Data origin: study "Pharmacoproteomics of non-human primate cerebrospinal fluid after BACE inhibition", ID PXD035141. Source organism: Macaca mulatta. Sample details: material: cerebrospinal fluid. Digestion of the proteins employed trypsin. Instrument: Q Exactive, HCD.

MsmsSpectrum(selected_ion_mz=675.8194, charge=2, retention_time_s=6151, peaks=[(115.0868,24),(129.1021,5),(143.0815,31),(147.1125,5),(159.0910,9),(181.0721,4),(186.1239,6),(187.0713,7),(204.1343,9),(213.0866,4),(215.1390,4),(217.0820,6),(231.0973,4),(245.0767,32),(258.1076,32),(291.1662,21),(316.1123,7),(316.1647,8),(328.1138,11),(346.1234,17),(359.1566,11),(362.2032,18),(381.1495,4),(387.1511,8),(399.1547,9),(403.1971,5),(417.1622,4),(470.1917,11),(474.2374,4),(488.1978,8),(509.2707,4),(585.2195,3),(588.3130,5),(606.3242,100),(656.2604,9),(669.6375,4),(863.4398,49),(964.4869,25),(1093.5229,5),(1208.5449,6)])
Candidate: AADETWAPFASGK (99%)
Elemental formula: C61H87N15O20
Precursor error: -0.7 ppm
Share of listed intensity explained: 94%
Bonds covered: 10 of 12
Fragment matches: a2 = 115.09, y1-H2O = 129.10, b2 = 143.08, y1 = 147.11, imm W = 159.09, y2-H2O = 186.12, internal AD = 187.07, y2 = 204.13, internal ET-H2O = 213.09, internal DE-CO = 217.08, internal ET = 231.10, internal DE = 245.08, b3 = 258.11, y3 = 291.17, internal ADE = 316.11, internal APF = 316.16, internal DET-H2O = 328.11, internal DET = 346.12, a4 = 359.16, y4 = 362.20, b4 = 387.15, internal PFAS = 403.20, internal ADET = 417.16, b5-H2O = 470.19, y9-NH3++ = 474.24, b5 = 488.20, y5 = 509.27, y6-H2O = 588.31, y6 = 606.32, b6-H2O = 656.26, y8 = 863.44, y9 = 964.49, y10 = 1093.52